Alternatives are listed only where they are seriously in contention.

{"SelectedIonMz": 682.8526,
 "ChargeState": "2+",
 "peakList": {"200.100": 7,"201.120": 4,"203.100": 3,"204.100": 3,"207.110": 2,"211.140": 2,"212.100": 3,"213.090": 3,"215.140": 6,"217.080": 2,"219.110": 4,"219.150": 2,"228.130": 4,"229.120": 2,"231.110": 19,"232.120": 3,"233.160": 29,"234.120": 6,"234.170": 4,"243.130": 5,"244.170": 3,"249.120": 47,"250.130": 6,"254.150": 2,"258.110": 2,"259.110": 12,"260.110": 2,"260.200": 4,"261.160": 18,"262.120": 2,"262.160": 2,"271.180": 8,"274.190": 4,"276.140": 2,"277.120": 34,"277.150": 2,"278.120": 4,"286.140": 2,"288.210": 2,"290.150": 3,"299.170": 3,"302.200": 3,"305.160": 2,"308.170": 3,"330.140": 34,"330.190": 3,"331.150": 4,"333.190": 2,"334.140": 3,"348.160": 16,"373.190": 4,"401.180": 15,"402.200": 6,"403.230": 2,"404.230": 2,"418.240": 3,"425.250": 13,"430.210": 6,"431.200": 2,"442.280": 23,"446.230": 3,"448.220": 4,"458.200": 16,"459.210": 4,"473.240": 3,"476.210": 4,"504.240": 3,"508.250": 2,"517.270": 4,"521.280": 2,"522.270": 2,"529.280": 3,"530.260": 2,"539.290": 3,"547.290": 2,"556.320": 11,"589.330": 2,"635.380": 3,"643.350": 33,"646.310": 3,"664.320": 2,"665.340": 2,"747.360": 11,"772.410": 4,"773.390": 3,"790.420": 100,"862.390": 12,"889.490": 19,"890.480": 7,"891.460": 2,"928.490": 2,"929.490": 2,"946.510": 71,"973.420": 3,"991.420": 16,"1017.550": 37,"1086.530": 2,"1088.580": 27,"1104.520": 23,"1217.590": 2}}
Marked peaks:
274.190  y2 +VR
442.280  y4 +PA
556.320  y5 +N
643.350  y6 +S
790.420  y7 +F
889.490  y8 +V
946.510  y9 +G
1017.550  y10 +A
1088.580  y11 +A
277.120  b2 +EF
348.160  b3 +A
476.210  b5 +AG
425.250  y4-17
539.290  y5-17
772.410  y7-18
773.390  y7-17
928.490  y9-18
929.490  y9-17
259.110  b2-18
330.140  b3-18
401.180  b4-18
458.200  b5-18
249.120  a2
448.220  a5
290.150  FAA internal
299.170  AAGV internal
Rank 1: EFAAGVFSNPAVR [secure, 99%]
Precursor mass error: +1.6 ppm; Bond coverage: 9 of 12; Neutral mass: 1363.691 Da; Cleavage: one end was not made by the enzyme; Stretches of unproven order: E1-F2, P10-A11, V12-R13

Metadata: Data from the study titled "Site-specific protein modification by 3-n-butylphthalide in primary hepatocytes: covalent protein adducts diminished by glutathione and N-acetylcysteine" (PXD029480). The material is from Rattus norvegicus. Peptides were produced with trypsin as the protease. Instrument used: Q Exactive HF-X.